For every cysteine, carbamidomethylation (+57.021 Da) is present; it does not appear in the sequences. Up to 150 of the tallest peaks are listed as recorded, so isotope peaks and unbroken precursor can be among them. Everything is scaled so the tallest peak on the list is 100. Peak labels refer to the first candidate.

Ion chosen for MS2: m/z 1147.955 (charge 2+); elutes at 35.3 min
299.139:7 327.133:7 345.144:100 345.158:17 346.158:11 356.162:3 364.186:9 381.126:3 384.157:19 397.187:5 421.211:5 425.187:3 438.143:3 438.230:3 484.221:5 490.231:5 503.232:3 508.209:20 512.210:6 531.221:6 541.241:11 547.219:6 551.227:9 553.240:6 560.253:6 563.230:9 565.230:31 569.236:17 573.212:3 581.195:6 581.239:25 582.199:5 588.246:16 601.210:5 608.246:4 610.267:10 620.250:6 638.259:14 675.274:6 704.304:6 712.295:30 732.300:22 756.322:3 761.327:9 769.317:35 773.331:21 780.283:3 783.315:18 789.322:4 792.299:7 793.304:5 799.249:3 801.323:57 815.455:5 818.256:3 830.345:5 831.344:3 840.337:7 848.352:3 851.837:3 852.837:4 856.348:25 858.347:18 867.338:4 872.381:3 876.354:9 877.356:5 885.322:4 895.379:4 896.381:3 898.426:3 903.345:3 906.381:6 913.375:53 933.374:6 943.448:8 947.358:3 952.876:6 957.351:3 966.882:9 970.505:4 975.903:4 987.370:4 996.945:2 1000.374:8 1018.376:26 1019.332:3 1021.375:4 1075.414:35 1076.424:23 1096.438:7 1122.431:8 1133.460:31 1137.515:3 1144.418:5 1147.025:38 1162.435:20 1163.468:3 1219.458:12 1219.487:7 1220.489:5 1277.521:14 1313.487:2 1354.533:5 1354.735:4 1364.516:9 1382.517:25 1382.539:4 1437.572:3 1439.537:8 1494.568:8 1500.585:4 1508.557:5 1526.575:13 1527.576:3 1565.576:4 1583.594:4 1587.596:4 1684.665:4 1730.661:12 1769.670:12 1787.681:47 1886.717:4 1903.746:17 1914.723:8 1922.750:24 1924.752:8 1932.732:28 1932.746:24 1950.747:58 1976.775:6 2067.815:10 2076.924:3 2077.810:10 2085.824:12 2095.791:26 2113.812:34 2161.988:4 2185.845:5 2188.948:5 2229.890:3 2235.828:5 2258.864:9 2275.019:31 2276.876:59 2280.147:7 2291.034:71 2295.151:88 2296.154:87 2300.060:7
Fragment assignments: 327.133 (y2-H2O), 345.144 (y2), 364.186 (b3), 381.126 (int YGC), 384.157 (int GYY), 421.211 (b4), 438.143 (int YGCG), 508.209 (y3), 531.221 (int FGYY), 547.219 (y4-H2O), 563.230 (b5-H2O), 565.230 (y4), 581.239 (b5), 610.267 (a6), 620.250 (b6-H2O), 638.259 (b6), 712.295 (y5), 769.317 (y6), 773.331 (a7), 783.315 (b7-H2O), 801.323 (b7), 840.337 (b8-H2O), 856.348 (y7), 858.347 (b8), 913.375 (y8), 1000.374 (b9-H2O), 1018.376 (b9), 1133.460 (y10), 1144.418 (b11-H2O), 1162.435 (b11), 1219.458 (b12), 1277.521 (y12), 1364.516 (b13-H2O), 1382.517 (b13), 1439.537 (b14), 1494.568 (y14), 1508.557 (b15-H2O), 1526.575 (b15), 1527.576 (b15 13C), 1565.576 (b16-H2O), 1583.594 (b16), 1730.661 (b17), 1769.670 (b18-H2O), 1787.681 (b18), 1922.750 (a19), 1932.732 (b19-H2O), 1950.747 (b19), 2085.824 (a20), 2095.791 (b20-H2O), 2113.812 (b20)
Peptide call: SLYGCGYGCGSGYGSGFGYYY
Assignment confidence: 99%
Next best: n/a
Modified residues: only the fixed ones | Molecular formula: C104H131N23O33S2 | Calculated mass: 2293.8721 Da | Intensity explained: 50% | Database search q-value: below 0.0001 | Observed mass: 2293.895 Da | Residues the ladder does not order: S1-Y3, G10-S11

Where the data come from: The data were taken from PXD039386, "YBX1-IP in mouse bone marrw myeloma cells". Species sampled: Mus musculus. The sample: material: bone marrow myeloma cells; treatment: immunoprecipitation with anti-YBX1 antibody; extract: YBX1 immunoprecipitate, in-gel trypsin digest. Enzyme used for proteolysis: trypsin. Recorded with CID fragmentation (instrument: Q Exactive HF).